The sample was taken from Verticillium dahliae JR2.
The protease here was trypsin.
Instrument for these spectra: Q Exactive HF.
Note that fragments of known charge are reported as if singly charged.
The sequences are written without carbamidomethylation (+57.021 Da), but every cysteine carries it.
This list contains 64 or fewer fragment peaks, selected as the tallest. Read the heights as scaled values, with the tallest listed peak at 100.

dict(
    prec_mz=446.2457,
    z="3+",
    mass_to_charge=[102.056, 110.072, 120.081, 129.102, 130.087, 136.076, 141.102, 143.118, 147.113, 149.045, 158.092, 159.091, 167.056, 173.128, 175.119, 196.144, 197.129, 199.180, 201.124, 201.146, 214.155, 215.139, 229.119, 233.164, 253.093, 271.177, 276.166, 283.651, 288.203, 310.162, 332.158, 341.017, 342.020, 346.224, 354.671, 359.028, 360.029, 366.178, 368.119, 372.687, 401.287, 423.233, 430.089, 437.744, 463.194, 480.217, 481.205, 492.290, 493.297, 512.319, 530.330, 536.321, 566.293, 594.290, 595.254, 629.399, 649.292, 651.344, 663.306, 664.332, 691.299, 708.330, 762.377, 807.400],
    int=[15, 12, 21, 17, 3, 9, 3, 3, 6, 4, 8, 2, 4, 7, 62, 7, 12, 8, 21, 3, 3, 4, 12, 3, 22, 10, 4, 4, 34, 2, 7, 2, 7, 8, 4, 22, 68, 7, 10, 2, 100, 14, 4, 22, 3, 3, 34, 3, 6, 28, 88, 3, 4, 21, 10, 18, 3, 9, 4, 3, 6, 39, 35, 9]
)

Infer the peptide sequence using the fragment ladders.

In neutral form, the 3+ precursor at m/z 446.2457 has a mass of 1335.715 Da.

y ions in order from the C-terminus, measured from water plus a proton (19.018):
y1 175.119: +156.101 = R
y2 288.203: +113.084 = L/I
y3 401.287: +113.084 = L/I
y4 530.330: +129.043 = E
y5 629.399: +99.069 = V
From the last y ion to the whole peptide (MH+): 707.32 = a gap of unknown composition

The b ladder begins at 1.007 (a proton) and is read from the N-terminus:
b2 229.119: +228.112 = possibly D + L/I, or E + V, or M + P
b3 366.178: +137.059 = H
b4 481.205: +115.027 = D
b5 594.290: +113.085 = L/I
b6 708.330: +114.040 = N
b7 807.400: +99.070 = V

Combined: [gap 228.112]HDLNVELLR. These steps give only the mass of each gap. L is written for L/I.

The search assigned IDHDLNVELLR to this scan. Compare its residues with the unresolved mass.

228.112: ID, 228.111 by calculation
The whole peptide comes to 1335.715 Da, against 1335.715 measured.

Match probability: 99%
Fragment annotation: 175.119 [y1]; 288.203 [y2]; 401.287 [y3]; 201.146 [y3^2+]; 530.330 [y4]; 629.399 [y5]; 229.119 [b2]; 366.178 [b3]; 481.205 [b4]; 594.290 [b5]; 708.330 [b6]; 354.671 [b6^2+]; 807.400 [b7]; 158.092 [y1-17]; 271.177 [y2-17]; 512.319 [y4-18]; 463.194 [b4-18]; 691.299 [b6-17]; 201.124 [a2]; 566.293 [a5]; 253.093 [internal-DH]; 368.119 [internal-DHD]; 480.217 [internal-HDLN]; 102.056 [Imm-E]; 110.072 [Imm-H]